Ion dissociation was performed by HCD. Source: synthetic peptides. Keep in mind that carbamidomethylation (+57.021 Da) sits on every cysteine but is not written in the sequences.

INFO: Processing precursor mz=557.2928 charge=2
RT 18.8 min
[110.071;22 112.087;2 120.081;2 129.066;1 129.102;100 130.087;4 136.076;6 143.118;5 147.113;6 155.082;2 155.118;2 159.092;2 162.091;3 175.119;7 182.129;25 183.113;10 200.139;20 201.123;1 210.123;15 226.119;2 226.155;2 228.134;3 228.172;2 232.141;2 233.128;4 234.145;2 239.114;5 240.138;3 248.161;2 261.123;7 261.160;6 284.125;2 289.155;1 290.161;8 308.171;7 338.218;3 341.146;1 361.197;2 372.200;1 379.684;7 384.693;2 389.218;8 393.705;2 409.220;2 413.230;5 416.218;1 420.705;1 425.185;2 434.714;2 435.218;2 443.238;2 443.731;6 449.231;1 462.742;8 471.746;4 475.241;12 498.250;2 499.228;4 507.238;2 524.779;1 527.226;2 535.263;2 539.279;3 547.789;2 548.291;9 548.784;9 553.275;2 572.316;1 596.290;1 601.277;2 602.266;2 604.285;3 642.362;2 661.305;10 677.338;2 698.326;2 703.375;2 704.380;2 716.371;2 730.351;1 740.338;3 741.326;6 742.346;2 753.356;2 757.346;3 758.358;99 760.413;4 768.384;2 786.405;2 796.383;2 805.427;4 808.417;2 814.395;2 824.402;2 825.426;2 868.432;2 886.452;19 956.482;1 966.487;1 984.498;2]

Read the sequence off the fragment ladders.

Since the precursor at m/z 557.2928 has charge 2+, its neutral mass is 1112.571 Da.

We read the y series from the C-terminus, starting from water plus a proton (19.018):
y1 175.119: +156.101 = R
y2 232.141: +57.022 = G
y4 475.241: +243.100 = a mass that would fit D + Q, or E + N, or G + W
y5 604.285: +129.044 = E
y6 661.305: +57.020 = G
y7 758.358: +97.053 = P
y8 886.452: +128.094 = K
MH+ - last y ion: 227.13 = a mass that would fit A + R, or L/I + N, or Q + V

Partial sequence: [gap 227.13]KPGE[gap 243.100]GR.

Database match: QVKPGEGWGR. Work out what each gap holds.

The gap of 227.13 is QV, calculated 227.127.
The gap of 243.100 is GW, calculated 243.101.
Calculated mass 1112.573 Da; observed 1112.571 Da.

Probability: 0.99
Marked peaks: 112.087: imm(R-NH3), 155.082: internal-PG, 159.092: imm(W), 175.119: y1, 200.139: a2, 210.123: b2-H2O, 226.155: internal-KP, 228.134: b2, 228.172: internal-VK, 232.141: y2, 284.125: internal-PGE, 338.218: b3-H2O, 341.146: internal-PGEG, 379.684: y7++, 435.218: y8-NH3++, 443.731: y8++, 475.241: y4, 527.226: internal-PGEGW, 548.291: prec-H2O++, 548.784: prec-NH3++, 604.285: y5, 661.305: y6, 741.326: y7-NH3, 758.358: y7, 886.452: y8